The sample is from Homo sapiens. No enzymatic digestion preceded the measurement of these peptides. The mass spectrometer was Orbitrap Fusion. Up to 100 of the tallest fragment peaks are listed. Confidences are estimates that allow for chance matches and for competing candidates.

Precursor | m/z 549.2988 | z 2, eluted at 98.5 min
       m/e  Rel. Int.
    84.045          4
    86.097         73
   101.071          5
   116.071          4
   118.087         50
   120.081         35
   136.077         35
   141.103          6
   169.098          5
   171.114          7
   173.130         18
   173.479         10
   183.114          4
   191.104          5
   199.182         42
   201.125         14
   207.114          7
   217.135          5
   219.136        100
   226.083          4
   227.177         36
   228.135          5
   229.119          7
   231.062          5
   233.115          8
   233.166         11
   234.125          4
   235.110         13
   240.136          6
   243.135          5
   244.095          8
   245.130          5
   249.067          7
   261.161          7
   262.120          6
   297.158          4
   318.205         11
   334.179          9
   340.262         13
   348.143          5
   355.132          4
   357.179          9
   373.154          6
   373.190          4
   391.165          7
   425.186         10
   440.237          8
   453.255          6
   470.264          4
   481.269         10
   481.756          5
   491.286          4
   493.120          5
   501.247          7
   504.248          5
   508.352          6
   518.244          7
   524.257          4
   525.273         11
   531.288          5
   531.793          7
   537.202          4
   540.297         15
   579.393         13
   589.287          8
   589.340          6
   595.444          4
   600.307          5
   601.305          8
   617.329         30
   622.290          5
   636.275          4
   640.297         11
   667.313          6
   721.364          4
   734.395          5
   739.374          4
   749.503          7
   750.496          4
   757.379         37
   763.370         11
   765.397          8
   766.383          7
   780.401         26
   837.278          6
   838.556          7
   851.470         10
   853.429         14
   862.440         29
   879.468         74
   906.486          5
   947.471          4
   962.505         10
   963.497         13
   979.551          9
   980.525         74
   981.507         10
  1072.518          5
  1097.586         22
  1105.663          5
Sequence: LLENFYVTV
Certainty: very strong
Mods: none
Elemental formula: C53H80N10O15
Calculated monoisotopic mass: 1096.5805 Da
Share of listed intensity explained: 62%
Bond coverage: 6 of 8
Source protein: Uncharacterized protein KIAA1958 (KIAA1958, Q8N8K9)
Location: 457-465
Species: Homo sapiens
Measured neutral mass: 1096.583 Da
Order taken from the database: E3-N4
Marked peaks: imm E-H2O at 84.045; imm L/I at 86.097; y1+ at 118.087; imm F at 120.081; imm Y at 136.077; a2+ at 199.182; y2-H2O+ at 201.125; y2+ at 219.136; internal EN-H2O at 226.083; b2+ at 227.177; internal NF-CO at 234.125; internal LE at 243.135; internal EN at 244.095; internal NF at 262.120; y3+ at 318.205; internal LEN at 357.179; internal ENF-H2O at 373.154; internal ENF at 391.165; internal NFY at 425.186; b4+ at 470.264; y4+ at 481.269; internal LENF at 504.248; internal NFYV at 524.257; p-H2O++ at 540.297; a5+ at 589.340; b5-NH3+ at 600.307; b5+ at 617.329; b6-NH3+ at 763.370; b6+ at 780.401; a7+ at 851.470; b7-NH3+ at 862.440; b7+ at 879.468; b8-H2O+ at 962.505; b8-NH3+ at 963.497; b8+ at 980.525
Probably co-isolated: LLLPAAGLDDV (2+), giving y2+ at 233.115; b3+ at 340.262; y3+ at 348.143; b5+ at 508.352; b6+ at 579.393; y6+ at 589.287; b8+ at 749.503; y8+ at 757.379; b10+ at 979.551